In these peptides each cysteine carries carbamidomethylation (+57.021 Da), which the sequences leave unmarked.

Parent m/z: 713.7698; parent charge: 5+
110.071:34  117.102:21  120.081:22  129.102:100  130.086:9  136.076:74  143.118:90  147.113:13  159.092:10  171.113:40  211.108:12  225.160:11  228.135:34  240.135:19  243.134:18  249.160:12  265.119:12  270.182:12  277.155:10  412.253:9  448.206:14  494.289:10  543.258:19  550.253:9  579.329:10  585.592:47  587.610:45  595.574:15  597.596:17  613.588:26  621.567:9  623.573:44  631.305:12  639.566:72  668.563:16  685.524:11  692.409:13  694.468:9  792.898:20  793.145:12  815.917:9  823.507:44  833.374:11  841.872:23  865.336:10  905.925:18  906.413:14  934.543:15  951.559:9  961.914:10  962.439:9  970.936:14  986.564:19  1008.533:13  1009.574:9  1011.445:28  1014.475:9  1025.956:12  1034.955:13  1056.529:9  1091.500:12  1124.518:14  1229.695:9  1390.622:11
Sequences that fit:
1. GLVQPTRLLLEYLEEKYEEHLYERDEGDK | 90%
Formula: C159H246N40O53
Calculated monoisotopic mass: 3563.7784 Da
Explained intensity: 45%
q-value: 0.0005
Organism: Schistosoma japonicum
Matched peaks:
147.113: y(1)+
448.206: y(4)+
1011.445: y(8)+
1124.518: y(9)+
631.305: y(10)++
1390.622: y(11)+
841.872: y(13)++
905.925: y(14)++
1034.955: y(16)++
1091.500: y(17)++
1056.529: y(25)+++
171.113: b(2)+
270.182: b(3)+
692.409: b(12)++
129.102: y(1)-H2O+
130.086: y(1)-NH3+
961.914: y(15)-NH3++
1025.956: y(16)-H2O++
143.118: a(2)+
543.258: int(EHLY)
550.253: int(EEKY)
694.468: int(PTRLLL)
110.071: imm. H
136.076: imm. Y

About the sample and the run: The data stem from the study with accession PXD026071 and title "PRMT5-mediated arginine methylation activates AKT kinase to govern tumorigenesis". Material from Homo sapiens was analysed. The study asks whether arginine methylation directly regulates AKT kinase activity and identifies PRMT5-mediated symmetric dimethylation of AKT1 at R391. For mass spectrometry, HA-AKT1 was expressed in HEK293T cells, immunoprecipitated, gel-purified and digested to map the methylation site. Proteins were cut into peptides with trypsin. Acquisition: HCD on Orbitrap Fusion Lumos.